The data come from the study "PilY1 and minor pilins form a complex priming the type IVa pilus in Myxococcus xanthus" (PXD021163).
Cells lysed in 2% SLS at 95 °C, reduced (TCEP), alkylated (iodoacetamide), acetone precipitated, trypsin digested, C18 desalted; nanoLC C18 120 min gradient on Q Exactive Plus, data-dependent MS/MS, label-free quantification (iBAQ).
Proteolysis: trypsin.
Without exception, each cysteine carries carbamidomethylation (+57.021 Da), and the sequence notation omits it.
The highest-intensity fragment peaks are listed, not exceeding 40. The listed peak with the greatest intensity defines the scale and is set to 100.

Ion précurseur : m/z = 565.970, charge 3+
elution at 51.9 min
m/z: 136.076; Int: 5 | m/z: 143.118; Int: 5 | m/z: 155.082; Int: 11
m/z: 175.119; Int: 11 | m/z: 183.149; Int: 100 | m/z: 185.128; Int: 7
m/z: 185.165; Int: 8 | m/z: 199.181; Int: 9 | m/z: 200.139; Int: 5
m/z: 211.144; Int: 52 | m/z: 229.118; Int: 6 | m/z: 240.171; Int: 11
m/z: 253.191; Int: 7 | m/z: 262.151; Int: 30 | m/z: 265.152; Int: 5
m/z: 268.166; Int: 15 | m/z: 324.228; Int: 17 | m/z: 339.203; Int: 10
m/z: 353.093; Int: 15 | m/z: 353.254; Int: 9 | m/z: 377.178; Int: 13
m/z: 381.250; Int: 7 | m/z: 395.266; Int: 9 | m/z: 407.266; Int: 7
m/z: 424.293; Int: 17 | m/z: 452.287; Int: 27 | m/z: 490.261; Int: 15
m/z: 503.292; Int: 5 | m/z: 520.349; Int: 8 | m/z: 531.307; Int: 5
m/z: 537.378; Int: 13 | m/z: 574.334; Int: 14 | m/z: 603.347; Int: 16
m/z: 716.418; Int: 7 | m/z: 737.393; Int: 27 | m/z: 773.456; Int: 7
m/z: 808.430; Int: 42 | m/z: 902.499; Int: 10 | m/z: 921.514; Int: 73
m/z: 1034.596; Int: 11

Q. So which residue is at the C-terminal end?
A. R (arginine).

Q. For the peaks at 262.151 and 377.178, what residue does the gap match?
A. The gap equals 115.027 and corresponds to aspartate (D), which has a residue mass of 115.027.

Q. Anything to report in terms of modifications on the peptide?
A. No.

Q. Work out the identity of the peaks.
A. y1 (175.12), y2 (262.15), y3 (377.18), y4 (490.26), y5 (603.35), y7 (773.46), y8 (902.50), b2 (155.08)

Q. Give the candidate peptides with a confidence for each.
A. GPSLGEGPVEGLLIDSR
Match confidence: high

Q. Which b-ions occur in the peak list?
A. b2.

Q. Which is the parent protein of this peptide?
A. Phosphate-selective porin O and P (MXAN_0562, Q1DEU2), residues 347 to 363.

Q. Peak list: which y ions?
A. y1, y2, y3, y4, y5, y7 and y8.

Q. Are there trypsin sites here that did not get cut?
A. Count: 0.